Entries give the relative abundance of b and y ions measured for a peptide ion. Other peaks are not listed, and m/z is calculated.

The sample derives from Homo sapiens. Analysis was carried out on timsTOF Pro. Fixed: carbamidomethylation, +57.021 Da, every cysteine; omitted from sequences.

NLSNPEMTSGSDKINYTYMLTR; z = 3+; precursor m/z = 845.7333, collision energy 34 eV
228.134  81 = b2 | 315.166  48 = b3 |
429.209  58 = b4 | 526.262  11 = b5 |
531.258  99 = y8^2+ | 587.800  89 = y9^2+ |
655.305  6 = b6 | 683.354  31 = y5 |
737.846  23 = b14^2+ | 781.388  66 = y13^2+ |
784.402  49 = y6 | 786.345  35 = b7 |
794.867  38 = b15^2+ | 824.904  40 = y14^2+ |
875.427  44 = y15^2+ | 887.393  5 = b8 |
940.948  28 = y16^2+ | 947.466  19 = y7 |
1005.469  33 = y17^2+ | 1008.454  32 = b18^2+ |
1053.995  100 = y18^2+ | 1061.508  24 = y8 |
1111.017  56 = y19^2+ | 1154.533  52 = y20^2+ |
1302.688  35 = y10

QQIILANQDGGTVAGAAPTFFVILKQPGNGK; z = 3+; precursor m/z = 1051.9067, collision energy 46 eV
370.208  84 = b3 | 375.199  48 = y4 |
472.251  72 = y5 | 483.293  100 = b4 |
596.377  55 = b5 | 600.310  49 = y6 |
667.414  14 = b6 | 728.405  39 = y7 |
773.443  49 = y14^2+ | 781.457  39 = b7 |
808.962  42 = y15^2+ | 841.489  60 = y8 |
844.480  66 = y16^2+ | 872.991  76 = y17^2+ |
908.509  100 = y18^2+ | 954.573  60 = y9 |
958.044  54 = y19^2+ | 1037.078  67 = y21^2+ |
1123.102  52 = y23^2+ | 1187.132  59 = y24^2+ |
1279.672  51 = y26^2+ | 1336.214  85 = y27^2+

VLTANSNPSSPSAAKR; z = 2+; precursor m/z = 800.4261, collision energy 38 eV
303.214  18 = y2 | 314.207  100 = b3 |
586.320  23 = b6 | 629.373  59 = y6 |
803.437  38 = y8 | 900.490  38 = y9 |
1014.533  60 = y10 | 1286.645  34 = y13